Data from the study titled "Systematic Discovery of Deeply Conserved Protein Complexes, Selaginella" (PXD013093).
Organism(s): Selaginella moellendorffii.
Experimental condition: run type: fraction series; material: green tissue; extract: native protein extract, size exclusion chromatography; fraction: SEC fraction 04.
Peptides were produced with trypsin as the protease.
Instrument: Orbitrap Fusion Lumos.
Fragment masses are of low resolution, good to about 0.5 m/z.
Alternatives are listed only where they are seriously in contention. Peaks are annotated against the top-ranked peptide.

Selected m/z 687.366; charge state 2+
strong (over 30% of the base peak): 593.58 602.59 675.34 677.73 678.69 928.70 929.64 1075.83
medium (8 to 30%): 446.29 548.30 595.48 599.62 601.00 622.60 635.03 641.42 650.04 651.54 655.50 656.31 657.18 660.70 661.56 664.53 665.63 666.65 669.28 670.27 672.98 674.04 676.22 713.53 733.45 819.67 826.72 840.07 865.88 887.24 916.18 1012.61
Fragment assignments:
548.30 → y5
661.56 → y6
928.70 → y9
1075.83 → y10
602.59 → y11^2+
446.29 → b4
713.53 → b7
826.72 → b8
1012.61 → b9
678.69 → precursor-H2O^2+
929.64 → y9 M+1
Top hit: AVQM[+15.9949]PGLLWGASK - almost certain
Mods: oxidation on M4; Monoisotopic mass: 1372.7173 Da; Intensity explained: 47%; Bonds covered: 6 of 12; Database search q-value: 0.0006; Observed mass: 1372.717 Da; Stretches of unproven order: A1-V2, P5-L7, G10-K13